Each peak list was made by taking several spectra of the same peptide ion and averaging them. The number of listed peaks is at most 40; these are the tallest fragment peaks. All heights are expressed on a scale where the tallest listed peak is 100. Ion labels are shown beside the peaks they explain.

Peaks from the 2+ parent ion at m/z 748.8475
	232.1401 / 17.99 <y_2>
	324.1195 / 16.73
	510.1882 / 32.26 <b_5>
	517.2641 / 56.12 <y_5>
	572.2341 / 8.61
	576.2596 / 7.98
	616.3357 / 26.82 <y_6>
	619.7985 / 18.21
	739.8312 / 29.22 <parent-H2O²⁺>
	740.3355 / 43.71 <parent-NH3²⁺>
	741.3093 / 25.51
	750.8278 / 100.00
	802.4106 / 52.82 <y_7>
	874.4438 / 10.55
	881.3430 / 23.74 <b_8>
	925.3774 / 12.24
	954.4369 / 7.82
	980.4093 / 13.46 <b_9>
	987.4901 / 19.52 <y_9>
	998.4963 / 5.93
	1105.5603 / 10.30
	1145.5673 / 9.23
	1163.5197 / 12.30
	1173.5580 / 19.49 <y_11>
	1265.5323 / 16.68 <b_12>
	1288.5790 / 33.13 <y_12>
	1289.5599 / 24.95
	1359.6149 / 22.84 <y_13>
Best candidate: HAN(+0.98)GENAWVGIDGR
Est. probability: 0.99
Competing matches: nothing close
Intensity explained: 60%
Order taken from the database: G4-E5, N6-A7, G10-D12, G13-R14

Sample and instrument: Material from Zea mays was analysed. MS/MS fragmentation: CID.